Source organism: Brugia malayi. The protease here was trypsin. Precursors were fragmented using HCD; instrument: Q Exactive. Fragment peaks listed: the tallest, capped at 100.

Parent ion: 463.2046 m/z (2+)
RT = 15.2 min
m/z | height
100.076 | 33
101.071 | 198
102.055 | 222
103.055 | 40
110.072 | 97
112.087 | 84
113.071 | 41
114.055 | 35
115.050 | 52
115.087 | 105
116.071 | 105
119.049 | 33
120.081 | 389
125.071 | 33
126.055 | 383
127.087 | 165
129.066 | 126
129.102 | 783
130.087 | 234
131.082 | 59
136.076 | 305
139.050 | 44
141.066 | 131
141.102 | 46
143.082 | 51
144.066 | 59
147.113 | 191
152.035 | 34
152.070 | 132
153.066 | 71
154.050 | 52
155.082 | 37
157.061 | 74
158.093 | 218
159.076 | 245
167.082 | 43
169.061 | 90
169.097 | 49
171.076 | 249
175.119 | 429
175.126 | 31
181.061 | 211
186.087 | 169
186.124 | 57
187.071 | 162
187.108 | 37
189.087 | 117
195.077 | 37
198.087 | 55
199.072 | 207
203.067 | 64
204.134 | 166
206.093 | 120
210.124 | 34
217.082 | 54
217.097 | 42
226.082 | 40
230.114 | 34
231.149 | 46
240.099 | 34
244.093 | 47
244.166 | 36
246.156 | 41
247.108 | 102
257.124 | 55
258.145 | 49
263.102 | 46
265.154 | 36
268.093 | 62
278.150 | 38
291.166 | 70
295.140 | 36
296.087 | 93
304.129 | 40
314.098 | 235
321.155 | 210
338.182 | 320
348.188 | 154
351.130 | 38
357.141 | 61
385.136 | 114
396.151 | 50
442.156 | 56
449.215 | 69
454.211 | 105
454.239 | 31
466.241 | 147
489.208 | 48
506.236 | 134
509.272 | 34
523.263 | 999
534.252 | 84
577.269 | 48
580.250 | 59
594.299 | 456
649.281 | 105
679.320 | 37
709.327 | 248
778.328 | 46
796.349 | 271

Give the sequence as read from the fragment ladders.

The precursor, m/z 463.2046 with charge state 2+, has neutral mass 924.395 Da.

Take water plus a proton (19.018) as the start and read the y series from the C-terminus:
y1 175.119: +156.101 = R
y2 338.182: +163.063 = Y
y3 466.241: +128.059 = Q
y4 523.263: +57.022 = G
y5 594.299: +71.036 = A
y6 709.327: +115.028 = D
Delta (MH+ - last y): 216.07 = perhaps D + T, or E + S (order unknown)

That gives [gap 216.07]DAGQYR; these steps do not settle the rest.

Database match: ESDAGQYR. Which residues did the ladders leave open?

216.07 = ES (calculated 216.075)
Its calculated mass is 924.394 Da, and the precursor gives 924.395.

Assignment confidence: firm, 99%
Peak identities: y1 (175.12); y2 (338.18); y3 (466.24); y4 (523.26); y5 (594.30); y6 (709.33); b2 (217.08); y1-NH3 (158.09); y2-NH3 (321.16); y3-NH3 (449.22); y4-NH3 (506.24); y5-NH3 (577.27); b2-H2O (199.07); b3-H2O (314.10); b4-H2O (385.14); b5-H2O (442.16); a1 (102.06); a2 (189.09); int DAG (244.09); int AGQ (257.12); immonium Q (101.07); immonium R-NH3 (112.09); immonium Y (136.08)
Apparently also in the isolation window: KFDADGSGK [z=2] - y1 (147.11); y2 (204.13); y3 (291.17); y4 (348.19); y6 (534.25); y7 (649.28); y8 (796.35)